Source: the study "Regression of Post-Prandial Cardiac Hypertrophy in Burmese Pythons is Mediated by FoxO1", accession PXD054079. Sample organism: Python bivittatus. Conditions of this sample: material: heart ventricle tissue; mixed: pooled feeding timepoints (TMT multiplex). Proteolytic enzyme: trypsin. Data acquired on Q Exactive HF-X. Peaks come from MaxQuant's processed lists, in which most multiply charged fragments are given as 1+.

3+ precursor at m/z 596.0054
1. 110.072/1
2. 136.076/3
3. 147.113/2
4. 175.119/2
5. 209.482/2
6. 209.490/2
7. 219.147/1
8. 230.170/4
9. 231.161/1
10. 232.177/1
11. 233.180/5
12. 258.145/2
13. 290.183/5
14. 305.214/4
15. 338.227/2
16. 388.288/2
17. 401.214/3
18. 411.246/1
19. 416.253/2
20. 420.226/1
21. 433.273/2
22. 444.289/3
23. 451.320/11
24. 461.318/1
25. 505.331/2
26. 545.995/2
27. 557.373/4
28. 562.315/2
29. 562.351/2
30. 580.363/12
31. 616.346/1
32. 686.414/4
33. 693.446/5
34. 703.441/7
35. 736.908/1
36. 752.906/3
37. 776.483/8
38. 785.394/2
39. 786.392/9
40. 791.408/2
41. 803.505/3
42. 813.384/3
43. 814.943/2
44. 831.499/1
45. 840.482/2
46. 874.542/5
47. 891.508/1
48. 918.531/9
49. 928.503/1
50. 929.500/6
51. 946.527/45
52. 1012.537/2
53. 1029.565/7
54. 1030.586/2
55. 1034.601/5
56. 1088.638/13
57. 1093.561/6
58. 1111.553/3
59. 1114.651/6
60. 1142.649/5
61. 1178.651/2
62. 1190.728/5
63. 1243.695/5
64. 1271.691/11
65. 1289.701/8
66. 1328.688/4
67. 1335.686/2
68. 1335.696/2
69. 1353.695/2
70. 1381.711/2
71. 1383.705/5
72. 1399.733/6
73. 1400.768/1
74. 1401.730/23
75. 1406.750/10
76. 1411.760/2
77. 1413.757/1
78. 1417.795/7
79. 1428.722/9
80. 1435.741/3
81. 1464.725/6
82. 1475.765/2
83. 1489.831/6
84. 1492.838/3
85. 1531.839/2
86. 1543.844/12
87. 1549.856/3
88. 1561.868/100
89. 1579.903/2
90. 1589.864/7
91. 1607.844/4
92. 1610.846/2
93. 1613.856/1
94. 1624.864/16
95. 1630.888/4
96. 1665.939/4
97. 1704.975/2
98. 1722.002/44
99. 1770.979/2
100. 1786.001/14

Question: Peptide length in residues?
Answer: Residue count: 9.

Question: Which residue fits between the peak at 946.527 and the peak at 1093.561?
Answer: The residue matching the gap of 147.034 is methionine (M) with oxidation, residue mass 147.035.

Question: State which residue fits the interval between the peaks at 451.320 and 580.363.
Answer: Observed 129.043, residue mass 129.043, matched to glutamate (E).

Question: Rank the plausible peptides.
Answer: {"(tmtpro)-RIEQDM(ox)IEK(tmtpro)": "99%"}

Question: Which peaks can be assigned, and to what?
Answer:
946.53	b5
1786.00	prec
580.36	y2
451.32	y1
1271.69	b8-64
918.53	a5
776.48	y4-64
1029.57	b6-64
703.44	b3
929.50	b5-17
1093.56	b6
693.45	y3
1142.65	b7-64
557.37	b2-17
686.41	b3-17
305.21	whole tag
803.51	a4
840.48	y4
562.35	y2-18
416.25	b4^2+
1335.69	b8
231.16	b1^2+
461.32	b1
891.51	y5-64
831.50	b4